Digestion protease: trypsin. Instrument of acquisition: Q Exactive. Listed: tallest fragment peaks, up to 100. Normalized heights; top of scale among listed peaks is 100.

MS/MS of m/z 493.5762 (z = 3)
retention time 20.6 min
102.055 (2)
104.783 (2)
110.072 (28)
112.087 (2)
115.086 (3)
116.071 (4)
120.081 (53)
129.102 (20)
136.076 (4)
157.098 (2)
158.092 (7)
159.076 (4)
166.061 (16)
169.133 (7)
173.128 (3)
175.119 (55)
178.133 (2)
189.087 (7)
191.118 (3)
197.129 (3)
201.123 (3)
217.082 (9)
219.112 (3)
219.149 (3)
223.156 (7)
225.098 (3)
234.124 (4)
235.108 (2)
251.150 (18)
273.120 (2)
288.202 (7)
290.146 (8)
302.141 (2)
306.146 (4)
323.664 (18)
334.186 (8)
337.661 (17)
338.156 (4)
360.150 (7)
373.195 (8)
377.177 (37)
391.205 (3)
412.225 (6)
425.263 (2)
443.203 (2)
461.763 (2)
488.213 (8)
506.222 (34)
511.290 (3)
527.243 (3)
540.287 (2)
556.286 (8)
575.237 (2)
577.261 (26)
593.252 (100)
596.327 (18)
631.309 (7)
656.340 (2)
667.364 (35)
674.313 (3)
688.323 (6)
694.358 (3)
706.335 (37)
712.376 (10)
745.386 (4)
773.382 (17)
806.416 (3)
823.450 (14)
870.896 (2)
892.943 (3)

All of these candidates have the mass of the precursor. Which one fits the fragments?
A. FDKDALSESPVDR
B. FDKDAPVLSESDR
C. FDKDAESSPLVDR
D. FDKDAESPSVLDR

Select B (FDKDAPVLSESDR). The b and y ion matches total 5 for A, 10 for B, 5 for C and 5 for D.

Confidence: 0.99
Matched peaks: {"102.055": "imm(E)", "112.087": "imm(R-NH3)", "120.081": "imm(F)", "158.092": "y1-NH3", "169.133": "int. PV-CO", "173.128": "int. LS-CO", "175.119": "y1", "189.087": "int. SE-CO", "197.129": "int. PV", "201.123": "int. LS", "217.082": "int. SE", "235.108": "a2", "273.120": "y2-NH3", "290.146": "y2", "337.661": "b6^2", "360.150": "y3-NH3", "377.177": "y3", "488.213": "b4-H2O", "506.222": "b4", "575.237": "y5-H2O", "577.261": "b5", "593.252": "y5", "674.313": "b6", "688.323": "y6-H2O", "706.335": "y6", "745.386": "a7", "773.382": "b7"}
Probably mixed in: IHSAFVGVAGNHIR/3 at m/z 493.27, with b2 251.150, y2 288.202, y3 425.263, b5 556.286, y5 596.327, y6 667.364, b7 712.376, y8 823.450